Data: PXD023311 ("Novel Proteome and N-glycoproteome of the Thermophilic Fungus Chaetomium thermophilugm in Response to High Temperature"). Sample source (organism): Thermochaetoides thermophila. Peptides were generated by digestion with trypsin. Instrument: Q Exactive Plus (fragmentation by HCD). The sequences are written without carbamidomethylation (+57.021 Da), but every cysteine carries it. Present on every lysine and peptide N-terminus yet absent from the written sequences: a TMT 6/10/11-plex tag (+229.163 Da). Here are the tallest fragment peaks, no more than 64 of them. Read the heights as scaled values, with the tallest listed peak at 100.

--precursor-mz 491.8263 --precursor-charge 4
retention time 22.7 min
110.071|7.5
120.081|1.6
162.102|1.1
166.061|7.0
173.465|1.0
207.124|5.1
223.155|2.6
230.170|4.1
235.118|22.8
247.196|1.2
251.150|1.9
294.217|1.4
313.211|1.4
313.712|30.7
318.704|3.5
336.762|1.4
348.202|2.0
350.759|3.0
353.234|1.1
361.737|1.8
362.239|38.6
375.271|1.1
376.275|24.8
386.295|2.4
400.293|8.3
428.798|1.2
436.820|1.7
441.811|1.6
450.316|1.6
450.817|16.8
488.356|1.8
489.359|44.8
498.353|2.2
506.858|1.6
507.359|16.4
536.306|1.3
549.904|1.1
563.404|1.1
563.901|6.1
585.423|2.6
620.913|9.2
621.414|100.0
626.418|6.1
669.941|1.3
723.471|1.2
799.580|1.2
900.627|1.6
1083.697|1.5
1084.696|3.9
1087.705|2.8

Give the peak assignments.
y1 at 376.275 | y2 at 489.359 | y3 at 626.418 | y3++ at 313.712 | y4 at 723.471 | y4++ at 362.239 | b1++ at 294.217 | b2++ at 350.759 | b3 at 799.580 | b3++ at 400.293 | b4 at 900.627 | b4++ at 450.817 | b5++ at 507.359 | b6++ at 563.901 | b7++ at 621.414 | b8++ at 669.941 | b4-H2O++ at 441.811 | b5-H2O++ at 498.353 | internal PH-CO at 207.124 | internal HI-CO at 223.155 | internal PH at 235.118 | internal HI at 251.150 | internal PHI at 348.202 | immonium H at 110.071 | intact tag at 230.170

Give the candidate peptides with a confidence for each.
- KLVTIIDPHIK [0.99]